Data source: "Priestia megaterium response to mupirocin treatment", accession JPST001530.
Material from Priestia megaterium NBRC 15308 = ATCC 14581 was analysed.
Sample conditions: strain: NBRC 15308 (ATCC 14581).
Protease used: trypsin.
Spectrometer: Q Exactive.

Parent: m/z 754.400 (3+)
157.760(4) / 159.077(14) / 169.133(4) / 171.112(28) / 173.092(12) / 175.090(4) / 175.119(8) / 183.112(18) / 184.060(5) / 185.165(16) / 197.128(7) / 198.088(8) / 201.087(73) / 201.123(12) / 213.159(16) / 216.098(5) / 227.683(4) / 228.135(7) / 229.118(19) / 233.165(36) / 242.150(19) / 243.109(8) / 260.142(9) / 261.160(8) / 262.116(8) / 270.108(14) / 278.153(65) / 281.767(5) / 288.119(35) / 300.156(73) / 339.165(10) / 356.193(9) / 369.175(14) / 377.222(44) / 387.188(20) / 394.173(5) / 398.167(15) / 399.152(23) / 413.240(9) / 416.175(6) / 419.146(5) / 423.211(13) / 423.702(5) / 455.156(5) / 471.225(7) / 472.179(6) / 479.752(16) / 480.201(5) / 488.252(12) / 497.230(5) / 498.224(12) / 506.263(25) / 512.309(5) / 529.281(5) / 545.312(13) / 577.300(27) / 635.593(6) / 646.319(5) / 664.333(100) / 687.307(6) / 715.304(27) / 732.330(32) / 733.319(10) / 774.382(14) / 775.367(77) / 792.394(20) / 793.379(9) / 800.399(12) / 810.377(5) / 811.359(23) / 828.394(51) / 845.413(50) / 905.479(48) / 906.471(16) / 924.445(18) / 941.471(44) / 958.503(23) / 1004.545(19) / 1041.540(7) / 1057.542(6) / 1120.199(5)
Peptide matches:
1. LFNDNQLIVAEVLQSAEVMK: confident, 99%
Modified residues: none
Molecular formula: C100H165N25O32S
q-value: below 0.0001
Protein: Methionine synthase (metH, A0A0B6AFT3)
Residues: 673-692
Stretches of unproven order: L1-F2, N3-Q6, V9-E11, M19-K20
Peak annotations: int(SA) (159.077), int(VA) (171.112), int(AE-28) (173.092), int(IV-28) (185.165), int(QS-18) (198.088), int(AE) (201.087), int(EV-28) (201.123), int(IV) (213.159), int(QS) (216.098), int(EV) (229.118), a2 (233.165), int(QL) (242.150), int(NQ) (243.109), y2-18 (260.142), b2 (261.160), int(FN) (262.116), int(SAE-18) (270.108), y2 (278.153), int(SAE) (288.119), int(VAE) (300.156), int(NQL) (356.193), y3 (377.222), int(SAEV) (387.188), int(IVAE) (413.240), int(QSAE) (416.175), int(NDNQ) (472.179), y4-18 (488.252), y4 (506.263), y5 (577.300), y6-18 (646.319), y6 (664.333), b6-17 (715.304), b6 (732.330), y7-18 (774.382), y7-17 (775.367), y7 (792.394), b7-17 (828.394), b7 (845.413), y8 (905.479), b8-17 (941.471), b8 (958.503), y9 (1004.545)